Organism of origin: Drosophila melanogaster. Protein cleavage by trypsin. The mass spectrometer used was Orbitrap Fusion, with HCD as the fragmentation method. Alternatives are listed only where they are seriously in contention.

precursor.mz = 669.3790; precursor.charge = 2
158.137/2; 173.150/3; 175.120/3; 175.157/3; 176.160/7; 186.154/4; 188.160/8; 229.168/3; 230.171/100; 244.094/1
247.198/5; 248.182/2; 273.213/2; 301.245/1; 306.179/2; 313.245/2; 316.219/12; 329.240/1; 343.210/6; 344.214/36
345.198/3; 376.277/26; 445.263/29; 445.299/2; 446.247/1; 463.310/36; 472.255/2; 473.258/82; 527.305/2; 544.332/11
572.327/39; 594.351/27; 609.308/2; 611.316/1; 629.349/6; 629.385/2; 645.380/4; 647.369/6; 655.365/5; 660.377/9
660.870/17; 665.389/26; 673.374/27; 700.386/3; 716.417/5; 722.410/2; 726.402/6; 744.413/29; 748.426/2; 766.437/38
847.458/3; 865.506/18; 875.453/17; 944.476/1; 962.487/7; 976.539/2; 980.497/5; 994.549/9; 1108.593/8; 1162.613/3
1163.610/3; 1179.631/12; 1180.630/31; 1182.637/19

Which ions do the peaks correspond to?
376.277: y1+ +K[+229.1629]; 463.310: y2+ +S; 594.351: y3+ +M; 665.389: y4+ +A; 766.437: y5+ +T; 865.506: y6+ +V; 994.549: y7+ +E; 344.214: b1+ +[+229.1629]-N; 473.258: b2+ +E; 572.327: b3+ +V; 673.374: b4+ +T; 744.413: b5+ +A; 875.453: b6+ +M; 962.487: b7+ +S; 445.299: y2-H2O+; 748.426: y5-H2O+; 976.539: y7-H2O+; 655.365: b4-H2O+; 726.402: b5-H2O+; 944.476: b7-H2O+; 316.219: a1+; 445.263: a2+; 544.332: a3+; 645.380: a4+; 716.417: a5+; 847.458: a6+; 660.377: prec-H2O++; 660.870: prec-NH3++; 230.171: tag ion

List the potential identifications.
[+229.1629]-NEVTAMSK[+229.1629]
Estimated confidence: 0.99

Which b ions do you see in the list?
b1, b2, b3, b4, b5, b6 and b7.

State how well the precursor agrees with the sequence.
Using the theoretical m/z of 669.3786, one obtains an error of +0.6 ppm.